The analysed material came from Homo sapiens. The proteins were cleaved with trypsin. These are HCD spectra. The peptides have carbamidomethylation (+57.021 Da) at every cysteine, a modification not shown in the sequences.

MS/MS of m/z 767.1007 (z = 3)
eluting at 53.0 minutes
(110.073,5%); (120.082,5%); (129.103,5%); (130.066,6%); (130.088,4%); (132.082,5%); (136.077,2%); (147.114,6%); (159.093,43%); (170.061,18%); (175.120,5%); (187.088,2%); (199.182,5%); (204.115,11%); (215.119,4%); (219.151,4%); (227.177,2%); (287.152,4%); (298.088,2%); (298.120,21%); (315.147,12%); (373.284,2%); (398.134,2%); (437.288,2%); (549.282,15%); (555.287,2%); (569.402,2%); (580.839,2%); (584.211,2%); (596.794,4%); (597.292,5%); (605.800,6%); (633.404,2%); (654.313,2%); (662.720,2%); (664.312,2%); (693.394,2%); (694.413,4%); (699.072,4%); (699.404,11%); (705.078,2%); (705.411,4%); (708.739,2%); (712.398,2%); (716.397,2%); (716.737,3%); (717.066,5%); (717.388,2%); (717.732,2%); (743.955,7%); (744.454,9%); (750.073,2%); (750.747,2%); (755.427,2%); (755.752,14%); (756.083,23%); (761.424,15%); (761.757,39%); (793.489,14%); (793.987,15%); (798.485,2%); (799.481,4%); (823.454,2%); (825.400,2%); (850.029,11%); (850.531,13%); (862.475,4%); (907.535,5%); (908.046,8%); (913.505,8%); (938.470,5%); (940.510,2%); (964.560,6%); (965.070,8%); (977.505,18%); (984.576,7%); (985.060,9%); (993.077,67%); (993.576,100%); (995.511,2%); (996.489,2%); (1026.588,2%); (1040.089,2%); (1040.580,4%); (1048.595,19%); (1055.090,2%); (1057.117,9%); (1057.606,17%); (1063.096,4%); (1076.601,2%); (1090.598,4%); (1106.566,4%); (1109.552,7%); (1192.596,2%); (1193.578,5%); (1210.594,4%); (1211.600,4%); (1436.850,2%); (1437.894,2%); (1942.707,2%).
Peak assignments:
m/z 175.12: y1 +R
m/z 549.28: y4 +WST
m/z 664.31: y5 +D
m/z 580.84: y9++
m/z 694.41: y11++ +KV
m/z 743.96: y12++ +V
m/z 793.49: y13++ +V
m/z 850.03: y14++ +I
m/z 907.54: y15++ +D
m/z 964.56: y16++ +N
m/z 993.08: y17++ +G
m/z 1057.12: y18++ +Q
m/z 705.08: y18+++
m/z 315.15: b2 +WQ
m/z 1040.58: b9
m/z 1063.10: b18++
m/z 984.58: y17-NH3++
m/z 1048.60: y18-NH3++
m/z 298.12: b2-NH3
m/z 584.21: b5-NH3
m/z 287.15: a2
m/z 761.42: precursor-NH3+++
m/z 159.09: imm. W
m/z 705.41: y18+++ iso1
m/z 744.45: y12++ iso1
m/z 761.76: precursor-NH3+++ iso1
m/z 793.99: y13++ iso1
m/z 850.53: y14++ iso1
m/z 965.07: y16++ iso1
m/z 993.58: y17++ iso1
Possible identities:
1. WQGNDIVVKVLKVRDWSTR: 99%
Modified residues: none
Formula: C104H167N31O28
Calculated monoisotopic mass: 2298.2597 Da
Precursor error: +8.9 ppm
Share of listed intensity explained: 59%
Source protein: Scaffold protein ILK (ILK, Q13418)
Neutral mass: 2298.280 Da
Order taken from the database: L11-R14, W16-T18